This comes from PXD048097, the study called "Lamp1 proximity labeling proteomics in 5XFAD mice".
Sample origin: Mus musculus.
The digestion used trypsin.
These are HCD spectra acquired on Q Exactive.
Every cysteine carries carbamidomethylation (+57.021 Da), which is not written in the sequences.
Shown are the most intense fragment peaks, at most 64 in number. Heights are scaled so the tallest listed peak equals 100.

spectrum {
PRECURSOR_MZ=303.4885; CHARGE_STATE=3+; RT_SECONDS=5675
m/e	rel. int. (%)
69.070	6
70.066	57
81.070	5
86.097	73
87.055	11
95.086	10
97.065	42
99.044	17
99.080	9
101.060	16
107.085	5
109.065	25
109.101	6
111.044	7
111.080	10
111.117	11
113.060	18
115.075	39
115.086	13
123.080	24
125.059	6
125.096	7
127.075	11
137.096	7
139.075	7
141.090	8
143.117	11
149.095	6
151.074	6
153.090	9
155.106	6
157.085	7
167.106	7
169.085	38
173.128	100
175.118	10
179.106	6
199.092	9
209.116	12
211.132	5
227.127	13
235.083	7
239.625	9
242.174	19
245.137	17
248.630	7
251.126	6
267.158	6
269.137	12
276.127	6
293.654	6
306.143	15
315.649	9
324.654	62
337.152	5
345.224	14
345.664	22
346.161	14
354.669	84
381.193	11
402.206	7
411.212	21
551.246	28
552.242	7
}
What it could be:
1. SLPDLGLR with a calcium ion in place of two protons (+37.947 Da) (unlocalised) (confidence 0.90)
Neutral mass: 907.444 Da
Annotated peaks: 175.118: y1; 345.224: y3; 306.143: y5^2+; 354.669: y6^2+; 411.212: y7^2+; 345.664: y6-H2O^2+; 346.161: y6-NH3^2+; 402.206: y7-H2O^2+; 173.128: a2; 70.066: P immonium; 86.097: L/I immonium